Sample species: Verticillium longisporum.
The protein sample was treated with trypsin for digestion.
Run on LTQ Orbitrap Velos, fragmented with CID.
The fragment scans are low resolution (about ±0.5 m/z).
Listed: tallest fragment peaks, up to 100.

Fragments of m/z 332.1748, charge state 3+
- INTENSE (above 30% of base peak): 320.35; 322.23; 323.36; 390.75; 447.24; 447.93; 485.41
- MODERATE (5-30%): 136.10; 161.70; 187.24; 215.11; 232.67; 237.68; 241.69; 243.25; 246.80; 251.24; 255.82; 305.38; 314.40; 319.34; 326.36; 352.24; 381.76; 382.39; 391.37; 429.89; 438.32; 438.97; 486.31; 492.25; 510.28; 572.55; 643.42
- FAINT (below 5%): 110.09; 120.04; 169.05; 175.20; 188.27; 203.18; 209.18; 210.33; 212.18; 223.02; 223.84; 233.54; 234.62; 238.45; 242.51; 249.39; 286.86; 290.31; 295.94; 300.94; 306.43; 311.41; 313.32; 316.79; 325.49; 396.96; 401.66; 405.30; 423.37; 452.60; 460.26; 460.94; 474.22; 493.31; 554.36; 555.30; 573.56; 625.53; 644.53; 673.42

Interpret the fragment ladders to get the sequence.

A precursor at m/z 332.1748 with charge 3+ means a neutral mass of 993.503 Da.

y series from the C-terminal end, starting value H2O + H+ (19.018):
y1 175.20: +156.18 = R
y2 322.23: +147.03 = F
y3 485.41: +163.18 = Y
y5 643.42: +158.01 = possibly A + S, or G + T
From the end of the y ladder to the whole peptide (MH+): 351.09 = a gap (residues unknown)

b ions: N-terminus first, starting mass one proton (1.007):
b2 215.11: +214.10 = possibly D + V, or L/I + T
b3 352.24: +137.13 = H
b4 423.37: +71.13 = A
b5 510.28: +86.91 = S
Subtract the last b ion from the whole peptide (MH+, less water): 466.22 = a gap (residues unknown)

What the steps support is {214.10}HASYFR; they leave the rest open.

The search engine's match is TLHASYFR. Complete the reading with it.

Gap 214.10 -> TL (214.132)
The whole peptide comes to 993.503 Da, against 993.503 measured.

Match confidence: secure
Interpreted peaks: y1 (175.20), y2 (322.23), y3 (485.41), y3^2 (243.25), y4^2 (286.86), y5 (643.42), y6^2 (390.75), y7^2 (447.24), b2 (215.11), b3 (352.24), b4 (423.37), b4^2 (212.18), b5 (510.28), b5^2 (255.82), y6-18^2 (381.76), y7-18^2 (438.32), b4-18 (405.30), b5-18 (492.25), b5-18^2 (246.80), a2 (187.24), precursor-18^3 (326.36), imm. H (110.09), imm. Y (136.10), y3 isotope (486.31), b5-18 isotope (493.31), y5 isotope (644.53)